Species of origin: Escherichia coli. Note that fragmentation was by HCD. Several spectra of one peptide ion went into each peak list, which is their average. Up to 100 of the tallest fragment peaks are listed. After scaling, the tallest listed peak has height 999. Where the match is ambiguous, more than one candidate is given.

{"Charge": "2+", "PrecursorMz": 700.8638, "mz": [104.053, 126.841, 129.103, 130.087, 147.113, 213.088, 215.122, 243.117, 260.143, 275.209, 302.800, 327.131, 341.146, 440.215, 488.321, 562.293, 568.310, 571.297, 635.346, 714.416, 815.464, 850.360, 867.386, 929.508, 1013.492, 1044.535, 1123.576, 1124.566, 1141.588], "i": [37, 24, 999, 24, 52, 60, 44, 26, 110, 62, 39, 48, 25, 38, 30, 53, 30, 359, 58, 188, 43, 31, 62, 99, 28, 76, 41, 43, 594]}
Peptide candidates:
1) MKPDNTPENVKK: confident, 99%
PTMs: none | Intensity explained: 93% | Order taken from the database: P7-E8, N9-V10
Assigned peaks: 147.113 [y1] | 275.209 [y2] | 488.321 [y4] | 714.416 [y6] | 815.464 [y7] | 929.508 [y8] | 1044.535 [y9] | 1141.588 [y10] | 571.297 [y10^2] | 635.346 [y11^2] | 260.143 [b2] | 129.103 [y1-H2O] | 130.087 [y1-NH3] | 1123.576 [y10-H2O] | 1124.566 [y10-NH3] | 562.293 [y10-H2O^2] | 243.117 [b2-NH3] | 213.088 [int PD] | 327.131 [int PDN] | 341.146 [int PEN] | 440.215 [int PENV] | 568.310 [int PENVK] | 104.053 [imm(M)]